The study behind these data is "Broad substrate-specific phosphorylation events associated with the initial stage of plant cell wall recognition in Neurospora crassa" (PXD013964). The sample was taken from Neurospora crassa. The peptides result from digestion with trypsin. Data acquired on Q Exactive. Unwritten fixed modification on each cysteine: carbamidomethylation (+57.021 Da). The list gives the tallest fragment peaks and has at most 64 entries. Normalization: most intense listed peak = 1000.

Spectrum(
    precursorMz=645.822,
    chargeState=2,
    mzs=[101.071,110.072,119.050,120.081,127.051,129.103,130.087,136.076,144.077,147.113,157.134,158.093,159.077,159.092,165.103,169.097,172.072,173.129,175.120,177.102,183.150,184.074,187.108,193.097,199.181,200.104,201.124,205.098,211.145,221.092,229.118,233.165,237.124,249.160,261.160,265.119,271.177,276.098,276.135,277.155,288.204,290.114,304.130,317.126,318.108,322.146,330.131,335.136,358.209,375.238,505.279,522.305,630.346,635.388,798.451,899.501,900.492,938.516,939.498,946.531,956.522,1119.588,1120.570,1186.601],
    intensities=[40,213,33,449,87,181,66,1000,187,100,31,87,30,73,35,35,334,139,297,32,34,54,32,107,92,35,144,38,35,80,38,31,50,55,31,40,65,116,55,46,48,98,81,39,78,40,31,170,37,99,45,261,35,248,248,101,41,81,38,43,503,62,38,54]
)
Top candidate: NGYGTYLFSLR
Conf.: 0.90
PTMs: none
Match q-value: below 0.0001
Protein: N-acetyltransferase domain-containing protein (NCU04996, Q7RW52)
Taxon: Neurospora crassa
Neutral mass: 1289.629 Da
Labelled peaks: {"175.120": "y1", "288.204": "y2", "375.238": "y3", "522.305": "y4", "635.388": "y5", "798.451": "y6", "899.501": "y7", "956.522": "y8", "1119.588": "y9", "172.072": "b2", "335.136": "b3", "158.093": "y1-NH3", "271.177": "y2-NH3", "358.209": "y3-NH3", "505.279": "y4-NH3", "938.516": "y8-H2O", "939.498": "y8-NH3", "317.126": "b3-H2O", "318.108": "b3-NH3", "144.077": "a2", "159.077": "int(GT)", "173.129": "int(SL-CO)", "193.097": "int(GY-CO)", "201.124": "int(SL)", "221.092": "int(GY)", "233.165": "int(LF-CO)", "237.124": "int(TY-CO)", "249.160": "int(YL-CO)", "261.160": "int(LF)", "265.119": "int(TY)", "277.155": "int(YL)", "120.081": "F immonium", "136.076": "Y immonium"}